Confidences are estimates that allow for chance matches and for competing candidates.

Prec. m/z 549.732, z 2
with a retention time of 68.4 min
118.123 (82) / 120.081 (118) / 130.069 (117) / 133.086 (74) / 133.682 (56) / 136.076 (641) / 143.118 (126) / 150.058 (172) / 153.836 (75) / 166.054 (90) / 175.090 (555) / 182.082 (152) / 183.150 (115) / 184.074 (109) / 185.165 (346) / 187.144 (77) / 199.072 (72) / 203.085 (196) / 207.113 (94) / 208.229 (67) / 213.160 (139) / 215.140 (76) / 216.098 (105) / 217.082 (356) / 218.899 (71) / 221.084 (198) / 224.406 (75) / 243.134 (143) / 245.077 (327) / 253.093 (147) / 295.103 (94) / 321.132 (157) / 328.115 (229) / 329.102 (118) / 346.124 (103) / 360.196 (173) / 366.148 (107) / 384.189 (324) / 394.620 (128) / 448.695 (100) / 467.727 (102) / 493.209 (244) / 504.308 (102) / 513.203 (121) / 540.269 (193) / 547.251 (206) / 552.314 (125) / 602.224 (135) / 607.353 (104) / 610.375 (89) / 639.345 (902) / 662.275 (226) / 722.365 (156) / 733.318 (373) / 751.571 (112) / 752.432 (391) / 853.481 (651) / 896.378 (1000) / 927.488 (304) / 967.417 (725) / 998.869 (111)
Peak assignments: 896.378 y7, 967.417 y8, 136.076 imm. Y, 175.090 a2, 733.318 y6, 384.189 y3, 662.275 y5, 547.251 y4, 203.085 b2, 513.203 internal YADY, 366.148 b3, 448.695 y7++
Possible identities: {"MAYADYHDL": "99%"}
PTMs: none; Molecular formula: C49H67N11O16S; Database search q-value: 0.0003; Protein match: Lysine--tRNA ligase (KARS1, Q15046); Location: 342-350; Organism: Homo sapiens; Precursor neutral mass: 1097.449 Da; Order not shown by the fragments: H7-L9

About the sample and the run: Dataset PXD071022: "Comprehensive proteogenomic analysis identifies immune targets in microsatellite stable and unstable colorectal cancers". The sample is from Homo sapiens. Experimental condition: material: primary tumor tissue (rectum); clinical group: rectum adenocarcinoma; extract: HLA class I peptides (W6/32 immunoprecipitation). The spectra come from peptides that were not subjected to protease digestion. Mass spectrometer used: Orbitrap Ascend.